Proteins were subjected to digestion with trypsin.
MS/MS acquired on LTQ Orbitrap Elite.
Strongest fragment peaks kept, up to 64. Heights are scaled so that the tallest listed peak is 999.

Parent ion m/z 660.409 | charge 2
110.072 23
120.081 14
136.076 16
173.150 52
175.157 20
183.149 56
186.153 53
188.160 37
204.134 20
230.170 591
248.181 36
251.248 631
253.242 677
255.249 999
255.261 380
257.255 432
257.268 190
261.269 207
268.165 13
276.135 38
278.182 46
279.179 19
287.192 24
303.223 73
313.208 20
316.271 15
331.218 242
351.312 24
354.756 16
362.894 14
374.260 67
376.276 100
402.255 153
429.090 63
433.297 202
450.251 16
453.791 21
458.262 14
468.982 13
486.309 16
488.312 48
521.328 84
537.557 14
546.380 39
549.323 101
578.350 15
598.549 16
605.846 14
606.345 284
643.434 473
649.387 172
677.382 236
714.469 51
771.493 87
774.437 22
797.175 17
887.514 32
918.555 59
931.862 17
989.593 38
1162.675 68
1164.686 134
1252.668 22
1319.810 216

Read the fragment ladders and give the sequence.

The precursor ion at m/z 660.409 carries charge 2+, so its neutral mass is 1318.803 Da.

Start at 19.018 (water plus a proton) and follow the y series from the C-terminus:
y1 376.276: +357.258 = K(+229.16)
y2 433.297: +57.021 = G
y3 546.380: +113.083 = L/I
y4 643.434: +97.054 = P
y5 714.469: +71.035 = A
y6 771.493: +57.024 = G
y7 918.555: +147.062 = F
y8 989.593: +71.038 = A
Step from the final y ion to the whole peptide (MH+): 330.22 = T with the terminal +229.16

The b-ion series, read from the N-terminus, with a start of 1.007 (one proton):
b1 331.218: +330.211 = T with the terminal +229.16
b2 402.255: +71.037 = A
b3 549.323: +147.068 = F
b4 606.345: +57.022 = G
b5 677.382: +71.037 = A
b6 774.437: +97.055 = P
b7 887.514: +113.077 = L/I
Difference between MH+ less water and the last b ion: 414.29 = a mass that would fit G + K(+229.16)

The peptide [TMT6plex]-TAFGAPIGK[TMT6plex] is the match, with a theoretical mass of 1318.801 Da. Note that the steps do not separate L from I.

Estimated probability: 99%
Fragment assignments:
ion	m/z
imm(F)	120.081
tag ion	230.170
int PIG	268.165
int AFG	276.135
a1	303.223
b1	331.218
a2	374.260
y1	376.276
b2	402.255
y2	433.297
a3	521.328
y3	546.380
b3	549.323
a4	578.350
b4	606.345
y4	643.434
a5	649.387
b5	677.382
y5	714.469
y6	771.493
b6	774.437
b7	887.514
y7	918.555
y8	989.593
parent	1319.810